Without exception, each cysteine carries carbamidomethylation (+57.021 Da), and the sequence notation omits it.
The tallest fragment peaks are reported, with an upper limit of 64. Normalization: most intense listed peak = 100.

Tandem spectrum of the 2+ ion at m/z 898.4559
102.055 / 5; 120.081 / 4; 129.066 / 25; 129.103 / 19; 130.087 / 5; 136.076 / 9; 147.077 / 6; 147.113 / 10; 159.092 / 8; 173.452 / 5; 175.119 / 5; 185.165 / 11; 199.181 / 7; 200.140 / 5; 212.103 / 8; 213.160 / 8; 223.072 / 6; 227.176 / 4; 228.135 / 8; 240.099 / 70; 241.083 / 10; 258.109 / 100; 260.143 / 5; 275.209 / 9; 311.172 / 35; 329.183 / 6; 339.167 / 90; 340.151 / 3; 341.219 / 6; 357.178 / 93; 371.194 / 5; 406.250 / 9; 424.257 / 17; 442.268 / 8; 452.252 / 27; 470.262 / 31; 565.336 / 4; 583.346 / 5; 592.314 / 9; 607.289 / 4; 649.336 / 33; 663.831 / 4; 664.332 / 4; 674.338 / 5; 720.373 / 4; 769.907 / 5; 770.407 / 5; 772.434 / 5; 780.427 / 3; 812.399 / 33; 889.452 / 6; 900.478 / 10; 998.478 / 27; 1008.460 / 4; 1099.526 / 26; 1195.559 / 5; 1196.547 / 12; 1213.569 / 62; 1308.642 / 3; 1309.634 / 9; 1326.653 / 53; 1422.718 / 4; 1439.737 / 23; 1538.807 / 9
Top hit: EQVIINTWYGGEMKK
Estimated probability: 0.75
Alternative assignments: EQVILNTWYGGEMKK (prob. 0.25)
Precursor neutral mass: 1794.897 Da
Peak identities (first sequence):
ion	m/z
b2	258.109
b3	357.178
b3-H2O	339.167
b2-H2O	240.099
y10	1213.569
y11	1326.653
y6	649.336
y7	812.399
b4	470.262
b4-H2O	452.252
y8	998.478
y9	1099.526
y12	1439.737
y1-H2O	129.103
y10-NH3	1196.547
internal VI-CO	185.165
b2-NH3	241.083
y1	147.113
y3	406.250
y5	592.314
y11-NH3	1309.634
immonium Y	136.076
y13	1538.807
y2	275.209
internal QV	228.135
a4	442.268
immonium W	159.092
internal VI	213.160
internal II-CO	199.181
internal QVI	341.219
prec-H2O^2+	889.452
a3	329.183
y1-NH3	130.087
y10-H2O	1195.559
b5	583.346
y13^2+ iso1	770.407
internal MK	260.143
a1	102.055
y13^2+	769.907
internal QV-CO	200.140
y12^2+	720.373
b5-H2O	565.336
y11^2+ iso1	664.332
internal II	227.176
y10^2+	607.289
y11^2+	663.831
y12-NH3	1422.718
y11-H2O	1308.642
b3-NH3	340.151
b7-H2O	780.427

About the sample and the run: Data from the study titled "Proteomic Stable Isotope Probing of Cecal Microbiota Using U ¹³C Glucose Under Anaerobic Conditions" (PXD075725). Sample details: organism: mouse cecal microbiota; treatment: 100% U-13C glucose labelling; medium: deoxygenated M9 medium with 0.3 g/L sodium thioglycolate; setting: anaerobic incubation. The protein sample was treated with trypsin for digestion. The peptide ions were fragmented by HCD; the mass spectrometer was Orbitrap Fusion Lumos.